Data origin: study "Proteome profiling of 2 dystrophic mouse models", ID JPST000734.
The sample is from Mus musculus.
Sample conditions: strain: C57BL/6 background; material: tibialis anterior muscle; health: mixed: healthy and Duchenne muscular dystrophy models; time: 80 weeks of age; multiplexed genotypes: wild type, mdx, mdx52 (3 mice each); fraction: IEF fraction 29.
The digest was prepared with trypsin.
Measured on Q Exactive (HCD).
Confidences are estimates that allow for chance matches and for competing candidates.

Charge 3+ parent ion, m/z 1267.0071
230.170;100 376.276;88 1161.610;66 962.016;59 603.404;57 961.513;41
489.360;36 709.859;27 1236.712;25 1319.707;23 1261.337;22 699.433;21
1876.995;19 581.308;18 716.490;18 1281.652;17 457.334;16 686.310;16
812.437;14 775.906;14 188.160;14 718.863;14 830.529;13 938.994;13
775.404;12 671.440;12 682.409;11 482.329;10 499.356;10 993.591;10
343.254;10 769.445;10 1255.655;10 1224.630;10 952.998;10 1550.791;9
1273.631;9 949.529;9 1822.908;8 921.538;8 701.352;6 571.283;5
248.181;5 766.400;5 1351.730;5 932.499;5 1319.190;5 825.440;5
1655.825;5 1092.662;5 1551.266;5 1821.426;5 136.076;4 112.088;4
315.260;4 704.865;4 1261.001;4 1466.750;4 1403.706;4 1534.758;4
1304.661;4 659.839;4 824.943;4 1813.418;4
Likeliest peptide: [+229.1629]-IRAESYPDSSTLVIDVAERDDSGVYNINLK[+229.1629] at M+1
How sure: highly likely
Molecular formula: C160[13C]8H271N41[15N]2O56 | Explained intensity: 82% | Source protein: Myosin-binding protein C, slow-type (Mybpc1, A0A571BEN1) | Protein positions: 560-589 | Observed mass: 3797.999 Da (M+1 peak) | Residues the ladder does not order: A3-E4, S5-Y6, P7-D8, S9-T11, I14-D15, V16-D20, S22-G23
Annotated peaks: 112.088 immonium R-NH3, 136.076 immonium Y, 230.170 tag ion, 315.260 a1, 343.254 b1, 376.276 y1, 482.329 b2-NH3, 489.360 y2, 499.356 b2, 581.308 b8^2, 603.404 y3, 671.440 a4, 682.409 b4-NH3, 699.433 b4, 709.859 b11-H2O^2, 716.490 y4, 718.863 b11^2, 766.400 b12-H2O^2, 769.445 b5-NH3, 775.404 b12^2, 775.906 b12^2 iso1, 824.943 b13^2, 825.440 b13^2 iso1, 830.529 y5, 921.538 a6, 932.499 b6-NH3, 938.994 b15^2, 949.529 b6, 952.998 y15-NH3^2, 961.513 y15^2, 962.016 y15^2 iso1, 993.591 y6, 1092.662 y7, 1161.610 b8, 1236.712 y9, 1261.001 precursor-NH3^3, 1261.337 precursor-NH3^3 iso1, 1281.652 b21^2, 1319.190 y22^2, 1351.730 y10, 1876.995 b15